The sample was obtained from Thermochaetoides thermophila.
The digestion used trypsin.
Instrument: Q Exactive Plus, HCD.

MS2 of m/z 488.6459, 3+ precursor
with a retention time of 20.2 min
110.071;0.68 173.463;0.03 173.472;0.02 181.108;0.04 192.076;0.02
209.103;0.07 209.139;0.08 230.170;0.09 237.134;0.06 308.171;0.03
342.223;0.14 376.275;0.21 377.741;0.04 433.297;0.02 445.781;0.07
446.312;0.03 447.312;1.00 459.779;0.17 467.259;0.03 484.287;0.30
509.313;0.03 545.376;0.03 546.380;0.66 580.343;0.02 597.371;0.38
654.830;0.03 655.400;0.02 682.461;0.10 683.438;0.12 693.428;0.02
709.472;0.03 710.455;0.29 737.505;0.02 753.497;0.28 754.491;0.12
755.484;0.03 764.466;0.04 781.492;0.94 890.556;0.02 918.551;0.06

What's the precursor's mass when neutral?
With 1.00728 as the proton mass, (m/z − 1.00728) × 3 = 1462.916 Da.

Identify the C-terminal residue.
Lysine, K.

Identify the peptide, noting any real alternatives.
RVLDLIAHVAK(tmt)
Posterior probability: 0.99
Next best: none close

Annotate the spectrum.
Imm-H 110.071
internal-AH-28 181.108
internal-AH 209.103
internal-HV-28 209.139
whole tag 230.170
internal-HV 237.134
internal-AHV 308.171
y4^2 342.223
y1 376.275
y5^2 377.741
y2 447.312
b8^2 459.779
b4-17 467.259
b4 484.287
b9^2 509.313
y3 546.380
b5-17 580.343
b5 597.371
a6 682.461
y4 683.438
b6-17 693.428
b6 710.455
a7 753.497
b7-17 764.466
b7 781.492
a8 890.556
b8 918.551

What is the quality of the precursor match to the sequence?
Theoretical m/z 488.6468; mass error -1.9 ppm.

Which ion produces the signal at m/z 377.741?
m/z 377.741 is identified as y5^2, representing the last 5 residues (AHVAK), charge 2+.